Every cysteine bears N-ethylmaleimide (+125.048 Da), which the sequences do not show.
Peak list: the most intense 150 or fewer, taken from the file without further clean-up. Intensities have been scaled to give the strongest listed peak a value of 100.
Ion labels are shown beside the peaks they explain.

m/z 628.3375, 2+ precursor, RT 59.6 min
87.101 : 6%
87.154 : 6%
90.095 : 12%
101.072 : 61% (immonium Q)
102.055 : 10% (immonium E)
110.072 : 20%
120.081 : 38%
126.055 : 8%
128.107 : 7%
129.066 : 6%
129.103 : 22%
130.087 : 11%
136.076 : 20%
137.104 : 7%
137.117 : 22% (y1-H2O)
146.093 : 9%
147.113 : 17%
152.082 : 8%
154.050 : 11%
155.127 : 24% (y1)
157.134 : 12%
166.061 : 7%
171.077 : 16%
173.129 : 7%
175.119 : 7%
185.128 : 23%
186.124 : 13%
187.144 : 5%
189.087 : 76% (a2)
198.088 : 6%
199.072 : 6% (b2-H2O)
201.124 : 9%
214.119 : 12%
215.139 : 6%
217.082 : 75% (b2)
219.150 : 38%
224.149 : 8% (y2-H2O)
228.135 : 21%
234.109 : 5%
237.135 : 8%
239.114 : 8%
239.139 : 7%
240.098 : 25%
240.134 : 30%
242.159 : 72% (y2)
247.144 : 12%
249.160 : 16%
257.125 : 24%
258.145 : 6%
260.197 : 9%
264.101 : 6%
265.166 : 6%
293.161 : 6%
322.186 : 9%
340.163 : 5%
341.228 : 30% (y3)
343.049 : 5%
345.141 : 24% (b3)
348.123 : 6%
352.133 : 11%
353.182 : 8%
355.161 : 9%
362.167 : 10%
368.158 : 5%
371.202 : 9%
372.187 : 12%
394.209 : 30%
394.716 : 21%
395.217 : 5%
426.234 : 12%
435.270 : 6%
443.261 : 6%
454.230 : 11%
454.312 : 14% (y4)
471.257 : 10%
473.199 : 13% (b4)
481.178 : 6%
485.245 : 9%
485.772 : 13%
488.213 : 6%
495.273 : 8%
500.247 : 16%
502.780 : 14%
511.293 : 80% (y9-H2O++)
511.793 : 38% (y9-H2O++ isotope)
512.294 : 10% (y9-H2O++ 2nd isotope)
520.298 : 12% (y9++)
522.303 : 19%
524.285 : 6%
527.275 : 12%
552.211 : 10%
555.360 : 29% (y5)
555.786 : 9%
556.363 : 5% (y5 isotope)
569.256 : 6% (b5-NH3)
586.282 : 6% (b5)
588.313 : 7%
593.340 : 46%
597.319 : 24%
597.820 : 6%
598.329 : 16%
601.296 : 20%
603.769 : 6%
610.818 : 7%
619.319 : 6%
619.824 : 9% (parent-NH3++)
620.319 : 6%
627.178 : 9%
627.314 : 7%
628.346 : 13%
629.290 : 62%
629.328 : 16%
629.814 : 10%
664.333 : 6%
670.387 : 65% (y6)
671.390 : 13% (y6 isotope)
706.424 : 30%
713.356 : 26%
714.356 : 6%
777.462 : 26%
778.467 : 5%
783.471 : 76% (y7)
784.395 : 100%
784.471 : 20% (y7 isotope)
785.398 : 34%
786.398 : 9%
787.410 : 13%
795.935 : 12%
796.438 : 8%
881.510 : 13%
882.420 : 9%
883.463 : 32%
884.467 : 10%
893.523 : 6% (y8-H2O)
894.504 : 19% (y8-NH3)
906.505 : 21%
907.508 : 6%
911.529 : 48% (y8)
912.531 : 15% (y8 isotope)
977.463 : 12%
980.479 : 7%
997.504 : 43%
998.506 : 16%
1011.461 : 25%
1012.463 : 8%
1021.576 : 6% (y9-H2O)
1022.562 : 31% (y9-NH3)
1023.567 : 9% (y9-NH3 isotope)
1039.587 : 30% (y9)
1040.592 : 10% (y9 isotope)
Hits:
- SEQQLDTLVSK[+8.0142] | 99%
Chemical formula: C46[13C]6H90N12[15N]2O21
Error: +4.6 ppm
Explained intensity: 38%
Backbone bonds with an ion: 9 of 10
From protein: Conserved oligomeric Golgi complex subunit 8 (Cog8, Q9VKH0)
Protein positions: 94-104
Precursor neutral mass: 1254.660 Da

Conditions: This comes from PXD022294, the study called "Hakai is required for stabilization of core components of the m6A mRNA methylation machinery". Species of origin: Drosophila melanogaster. Sample conditions: strain: S2R+; material: cells; silac mix: Hakai knockdown (heavy) vs lacZ control knockdown (light), forward. Enzymatic digestion was performed using trypsin. Instrument = Q Exactive Plus; fragmentation = HCD.